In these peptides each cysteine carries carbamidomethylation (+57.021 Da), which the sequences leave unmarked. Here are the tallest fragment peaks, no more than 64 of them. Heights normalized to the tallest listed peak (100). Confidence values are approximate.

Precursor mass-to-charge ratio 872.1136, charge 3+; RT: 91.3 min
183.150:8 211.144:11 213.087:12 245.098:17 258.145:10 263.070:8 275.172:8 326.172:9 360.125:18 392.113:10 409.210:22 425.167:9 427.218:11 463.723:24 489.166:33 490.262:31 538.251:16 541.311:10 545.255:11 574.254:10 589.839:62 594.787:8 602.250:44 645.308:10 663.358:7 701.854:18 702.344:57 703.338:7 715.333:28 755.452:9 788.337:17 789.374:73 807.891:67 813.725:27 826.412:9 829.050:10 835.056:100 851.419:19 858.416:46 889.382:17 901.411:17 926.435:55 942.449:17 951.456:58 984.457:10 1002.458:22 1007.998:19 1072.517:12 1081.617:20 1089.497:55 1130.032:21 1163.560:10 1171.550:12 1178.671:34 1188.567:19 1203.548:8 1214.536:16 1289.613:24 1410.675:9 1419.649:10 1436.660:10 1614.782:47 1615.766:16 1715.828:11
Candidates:
#1 VQQAHVAEADNWSPPQTPALWIR (low, 60%)
Peak identities:
y6 755.452
y9 1081.617
y9^2 541.311
y10 1178.671
y10^2 589.839
b6 663.358
b13 1436.660
Another precursor seems to contribute: IPM[Oxidation]DEIWTPDLTVYHSPDSQQK (3+), giving b2 211.144, y2 275.172, y4 490.262, b5 602.250, y6 702.344, b6 715.333, y7 789.374, b7 901.411, y8 926.435, b8 1002.458, y9 1089.497, y10 1188.567, b10 1214.536, y11 1289.613, y14 1614.782, y15 1715.828

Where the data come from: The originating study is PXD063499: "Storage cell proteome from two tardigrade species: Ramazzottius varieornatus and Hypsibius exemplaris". Species listed for the study: Ramazzottius varieornatus and Hypsibius exemplaris. Conditions of this sample: material: storage cells; treatment: starved 48 h. Cleavage enzyme: trypsin. For these measurements the instrument was Orbitrap Exploris 480 and fragmentation was done by HCD.